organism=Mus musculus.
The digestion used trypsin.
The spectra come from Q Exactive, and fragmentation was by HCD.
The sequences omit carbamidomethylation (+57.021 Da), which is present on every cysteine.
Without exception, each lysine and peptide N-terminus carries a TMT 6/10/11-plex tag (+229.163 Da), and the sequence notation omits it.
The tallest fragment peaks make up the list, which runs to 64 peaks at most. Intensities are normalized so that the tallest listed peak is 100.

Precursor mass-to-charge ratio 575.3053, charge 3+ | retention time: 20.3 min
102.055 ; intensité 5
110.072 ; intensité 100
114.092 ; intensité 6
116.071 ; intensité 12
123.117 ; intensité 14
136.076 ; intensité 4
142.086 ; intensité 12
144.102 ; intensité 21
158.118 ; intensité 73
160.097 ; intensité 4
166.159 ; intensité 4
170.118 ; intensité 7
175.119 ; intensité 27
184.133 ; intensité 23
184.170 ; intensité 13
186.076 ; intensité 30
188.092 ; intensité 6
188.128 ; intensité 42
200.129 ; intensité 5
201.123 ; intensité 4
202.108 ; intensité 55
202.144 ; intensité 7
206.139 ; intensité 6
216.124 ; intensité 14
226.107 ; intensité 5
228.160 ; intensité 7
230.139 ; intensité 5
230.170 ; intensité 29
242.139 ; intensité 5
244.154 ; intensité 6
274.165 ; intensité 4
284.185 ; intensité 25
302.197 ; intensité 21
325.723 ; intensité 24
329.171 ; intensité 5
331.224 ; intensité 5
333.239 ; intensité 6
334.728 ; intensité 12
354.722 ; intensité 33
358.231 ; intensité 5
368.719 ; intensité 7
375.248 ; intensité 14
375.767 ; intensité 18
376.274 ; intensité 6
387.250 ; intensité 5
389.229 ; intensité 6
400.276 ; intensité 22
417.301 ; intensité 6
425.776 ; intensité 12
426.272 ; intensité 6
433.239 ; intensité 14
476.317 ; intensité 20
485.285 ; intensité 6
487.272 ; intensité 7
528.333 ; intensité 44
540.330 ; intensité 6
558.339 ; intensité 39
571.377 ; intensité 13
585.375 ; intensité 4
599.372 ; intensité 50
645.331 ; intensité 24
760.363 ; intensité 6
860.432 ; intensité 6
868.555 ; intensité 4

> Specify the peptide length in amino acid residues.
Length: 13 residues.

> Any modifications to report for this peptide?
No, none.

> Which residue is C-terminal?
Arginine, R.

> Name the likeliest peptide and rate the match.
- GIQAHEVDNEVQR: 0.98

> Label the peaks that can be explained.
175.119: y(1)
645.331: y(5)
760.363: y(6)
400.276: b(2)
528.333: b(3)
599.372: b(4)
368.719: b(5)(2+)
433.239: b(6)(2+)
571.377: a(4)
102.055: E immonium
110.072: H immonium
230.170: tag ion

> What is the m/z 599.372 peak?
You are looking at b(4) at m/z 599.372, which corresponds to the first 4 residues (GIQA), charge 1+.

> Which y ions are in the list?
y1, y5 and y6.

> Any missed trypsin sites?
None.

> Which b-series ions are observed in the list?
b2, b3, b4, b5 and b6.